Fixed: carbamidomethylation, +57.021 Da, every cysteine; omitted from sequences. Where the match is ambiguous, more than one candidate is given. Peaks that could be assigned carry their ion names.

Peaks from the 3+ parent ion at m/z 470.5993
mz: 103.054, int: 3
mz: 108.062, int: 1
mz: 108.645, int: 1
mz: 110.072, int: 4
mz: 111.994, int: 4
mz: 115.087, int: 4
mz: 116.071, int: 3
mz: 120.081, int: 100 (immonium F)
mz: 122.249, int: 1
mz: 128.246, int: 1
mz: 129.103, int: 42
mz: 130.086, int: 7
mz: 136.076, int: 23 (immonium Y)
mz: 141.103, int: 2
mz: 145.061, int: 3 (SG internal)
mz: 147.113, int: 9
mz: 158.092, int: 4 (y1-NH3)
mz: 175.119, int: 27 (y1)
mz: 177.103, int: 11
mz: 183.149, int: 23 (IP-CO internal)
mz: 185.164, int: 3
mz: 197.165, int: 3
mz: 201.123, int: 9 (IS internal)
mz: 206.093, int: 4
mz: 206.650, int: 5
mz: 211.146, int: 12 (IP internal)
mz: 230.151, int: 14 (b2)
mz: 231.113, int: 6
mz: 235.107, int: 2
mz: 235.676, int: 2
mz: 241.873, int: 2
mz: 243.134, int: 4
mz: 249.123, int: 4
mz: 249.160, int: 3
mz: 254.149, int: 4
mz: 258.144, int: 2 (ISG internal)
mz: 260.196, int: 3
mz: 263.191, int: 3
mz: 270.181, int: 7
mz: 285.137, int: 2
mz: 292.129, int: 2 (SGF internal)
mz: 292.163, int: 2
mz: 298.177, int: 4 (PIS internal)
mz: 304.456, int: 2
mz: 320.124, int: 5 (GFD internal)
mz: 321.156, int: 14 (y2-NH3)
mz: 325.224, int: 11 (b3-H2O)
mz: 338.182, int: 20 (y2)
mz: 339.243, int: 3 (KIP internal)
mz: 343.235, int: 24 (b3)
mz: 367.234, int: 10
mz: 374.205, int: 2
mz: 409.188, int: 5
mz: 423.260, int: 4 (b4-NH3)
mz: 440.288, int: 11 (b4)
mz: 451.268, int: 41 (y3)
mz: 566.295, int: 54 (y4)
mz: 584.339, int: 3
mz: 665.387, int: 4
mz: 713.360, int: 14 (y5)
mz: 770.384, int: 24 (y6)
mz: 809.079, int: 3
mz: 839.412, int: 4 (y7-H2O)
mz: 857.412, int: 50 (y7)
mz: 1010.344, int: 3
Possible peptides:
* TKIPISGFDLYR (confidence 0.99)
Theoretical neutral mass: 1408.7715 Da | Explained intensity: 73% | Backbone bonds with an ion: 10 of 11 | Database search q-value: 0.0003 | Neutral mass: 1408.776 Da | Stretches of unproven order: T1-K2

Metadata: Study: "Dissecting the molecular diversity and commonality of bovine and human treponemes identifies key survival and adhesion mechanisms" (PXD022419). Recorded for this sample: organism: Treponema pedis; material: cell pellet. Cleaved with trypsin. Acquisition was done on Q Exactive.